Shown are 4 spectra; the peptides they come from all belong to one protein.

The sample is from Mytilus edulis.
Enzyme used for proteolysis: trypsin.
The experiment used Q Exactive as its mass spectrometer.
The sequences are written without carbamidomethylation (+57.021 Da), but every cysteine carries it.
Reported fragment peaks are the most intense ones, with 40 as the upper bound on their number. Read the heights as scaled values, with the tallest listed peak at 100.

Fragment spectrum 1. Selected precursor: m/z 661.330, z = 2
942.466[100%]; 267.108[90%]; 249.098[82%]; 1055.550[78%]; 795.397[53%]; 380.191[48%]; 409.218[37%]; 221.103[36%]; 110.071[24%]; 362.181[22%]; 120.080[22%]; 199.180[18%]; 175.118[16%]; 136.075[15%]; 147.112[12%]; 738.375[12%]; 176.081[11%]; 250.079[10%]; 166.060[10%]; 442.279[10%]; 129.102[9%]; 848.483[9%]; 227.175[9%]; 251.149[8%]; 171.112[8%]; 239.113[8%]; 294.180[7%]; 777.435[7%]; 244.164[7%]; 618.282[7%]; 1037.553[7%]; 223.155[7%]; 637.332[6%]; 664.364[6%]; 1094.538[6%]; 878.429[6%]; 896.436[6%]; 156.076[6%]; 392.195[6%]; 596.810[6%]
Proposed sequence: EHLFGTLDFSR, 99%
Fragment assignments:
m/z 175.118: y1
m/z 409.218: y3
m/z 637.332: y5
m/z 738.375: y6
m/z 795.397: y7
m/z 942.466: y8
m/z 1055.550: y9
m/z 596.810: y10++
m/z 267.108: b2
m/z 380.191: b3
m/z 392.195: y3-NH3
m/z 249.098: b2-H2O
m/z 362.181: b3-H2O
m/z 239.113: a2
m/z 223.155: HL-CO internal
m/z 251.149: HL internal
m/z 110.071: immonium H
m/z 120.080: immonium F

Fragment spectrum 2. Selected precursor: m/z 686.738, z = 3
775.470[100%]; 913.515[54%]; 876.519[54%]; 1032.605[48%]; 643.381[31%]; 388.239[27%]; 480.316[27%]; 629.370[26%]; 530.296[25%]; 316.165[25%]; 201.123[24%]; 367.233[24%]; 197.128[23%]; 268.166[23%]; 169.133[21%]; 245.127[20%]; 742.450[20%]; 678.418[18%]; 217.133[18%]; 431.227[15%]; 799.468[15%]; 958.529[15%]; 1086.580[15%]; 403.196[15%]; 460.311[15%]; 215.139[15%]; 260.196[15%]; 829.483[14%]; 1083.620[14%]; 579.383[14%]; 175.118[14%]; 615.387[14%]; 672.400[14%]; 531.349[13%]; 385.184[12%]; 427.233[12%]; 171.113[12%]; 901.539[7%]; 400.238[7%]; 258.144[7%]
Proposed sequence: YPVAVLVGGGIGVTPFASILK, 98%
Fragment assignments:
m/z 260.196: y2
m/z 460.311: y4
m/z 531.349: y5
m/z 678.418: y6
m/z 775.470: y7
m/z 388.239: y7++
m/z 876.519: y8
m/z 1032.605: y10
m/z 431.227: b4
m/z 530.296: b5
m/z 643.381: b6
m/z 742.450: b7
m/z 799.468: b8
m/z 913.515: b10
m/z 1083.620: b12
m/z 615.387: a6
m/z 169.133: PV-CO internal
m/z 171.113: VA internal
m/z 197.128: PV internal
m/z 201.123: VT internal
m/z 217.133: PF-CO internal
m/z 245.127: PF internal
m/z 258.144: GVT internal
m/z 268.166: PVA internal
m/z 316.165: PFA internal
m/z 367.233: PVAV internal
m/z 403.196: PFAS internal
m/z 480.316: PVAVL internal
m/z 579.383: PVAVLV internal

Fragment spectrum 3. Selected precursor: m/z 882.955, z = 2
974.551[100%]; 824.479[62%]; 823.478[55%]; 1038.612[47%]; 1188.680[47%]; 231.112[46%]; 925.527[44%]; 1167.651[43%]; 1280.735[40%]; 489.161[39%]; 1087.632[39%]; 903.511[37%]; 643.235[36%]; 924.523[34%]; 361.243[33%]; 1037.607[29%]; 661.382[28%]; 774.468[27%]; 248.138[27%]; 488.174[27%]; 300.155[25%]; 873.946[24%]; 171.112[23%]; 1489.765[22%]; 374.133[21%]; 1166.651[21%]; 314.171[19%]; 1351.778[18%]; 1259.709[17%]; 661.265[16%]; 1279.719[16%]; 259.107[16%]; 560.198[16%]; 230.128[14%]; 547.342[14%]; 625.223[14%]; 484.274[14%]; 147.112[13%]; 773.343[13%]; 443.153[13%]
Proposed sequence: QFDDATIAEINSVTLK, 99%
Fragment assignments:
m/z 147.112: y1
m/z 361.243: y3
m/z 547.342: y5
m/z 661.382: y6
m/z 774.468: y7
m/z 903.511: y8
m/z 974.551: y9
m/z 1087.632: y10
m/z 1188.680: y11
m/z 1259.709: y12
m/z 1489.765: y14
m/z 259.107: b2-NH3
m/z 374.133: b3-NH3
m/z 488.174: b4-H2O
m/z 489.161: b4-NH3
m/z 560.198: b5-NH3
m/z 773.343: b7-H2O
m/z 248.138: a2
m/z 873.946: precursor-H2O++
m/z 314.171: IAE internal

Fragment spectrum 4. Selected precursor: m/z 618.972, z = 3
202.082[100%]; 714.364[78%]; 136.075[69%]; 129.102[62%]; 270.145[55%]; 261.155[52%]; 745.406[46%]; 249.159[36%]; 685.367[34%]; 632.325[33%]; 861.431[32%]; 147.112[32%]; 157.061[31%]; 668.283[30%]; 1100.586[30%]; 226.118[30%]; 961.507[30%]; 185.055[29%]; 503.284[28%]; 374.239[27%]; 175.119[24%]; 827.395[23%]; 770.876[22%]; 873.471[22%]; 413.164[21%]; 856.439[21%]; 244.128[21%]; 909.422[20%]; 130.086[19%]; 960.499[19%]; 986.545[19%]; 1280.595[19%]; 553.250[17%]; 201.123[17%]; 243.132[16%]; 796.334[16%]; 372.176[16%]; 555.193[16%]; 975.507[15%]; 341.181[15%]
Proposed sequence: SNLDMGHNLQLEELNK, 99%
Fragment assignments:
m/z 147.112: y1
m/z 261.155: y2
m/z 374.239: y3
m/z 503.284: y4
m/z 632.325: y5
m/z 745.406: y6
m/z 873.471: y7
m/z 986.545: y8
m/z 1100.586: y9
m/z 770.876: y13++
m/z 202.082: b2
m/z 129.102: y1-H2O
m/z 130.086: y1-NH3
m/z 244.128: y2-NH3
m/z 856.439: y7-NH3
m/z 185.055: b2-NH3
m/z 413.164: b4-NH3
m/z 243.132: LE internal
m/z 372.176: LEE internal

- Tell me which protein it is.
  NAD(P)H oxidase (H2O2-forming) (MEDL_7909, A0A8S3QDP3).